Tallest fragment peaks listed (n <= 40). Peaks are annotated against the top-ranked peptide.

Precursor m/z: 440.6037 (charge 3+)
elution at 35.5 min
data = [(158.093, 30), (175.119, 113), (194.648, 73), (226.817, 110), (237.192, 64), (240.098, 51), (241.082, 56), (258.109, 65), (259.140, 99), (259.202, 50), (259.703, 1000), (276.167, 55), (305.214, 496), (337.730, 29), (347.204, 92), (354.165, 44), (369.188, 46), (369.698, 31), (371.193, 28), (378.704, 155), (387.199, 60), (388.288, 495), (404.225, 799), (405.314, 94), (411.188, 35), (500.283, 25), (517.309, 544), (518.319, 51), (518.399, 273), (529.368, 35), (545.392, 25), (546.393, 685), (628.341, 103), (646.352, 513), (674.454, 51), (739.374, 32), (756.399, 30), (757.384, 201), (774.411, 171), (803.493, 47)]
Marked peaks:
175.119 y1
276.167 y2
347.204 y3
404.225 y4
517.309 y5
646.352 y6
774.411 y7
546.393 b2
674.454 b3
337.730 b3++
803.493 b4
158.093 y1-NH3
259.140 y2-NH3
387.199 y4-NH3
500.283 y5-NH3
628.341 y6-H2O
756.399 y7-H2O
757.384 y7-NH3
378.704 y7-H2O++
529.368 b2-NH3
405.314 a1
518.399 a2
240.098 int QE-H2O
258.109 int QE
371.193 int LQE
305.214 cleaved tag
Suggested sequence: K[TMTpro]LQELGATR [probable, 95%]
Molecular formula: C51[13C]7H103N15[15N]2O17 | Calculated monoisotopic mass: 1318.7893 Da | Error: -0.1 ppm | Intensity explained: 70% | Backbone bonds with an ion: 7 of 8 | Observed mass: 1318.789 Da

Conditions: The peptides come from proteins digested with trypsin. Source instrument: Orbitrap Fusion Lumos.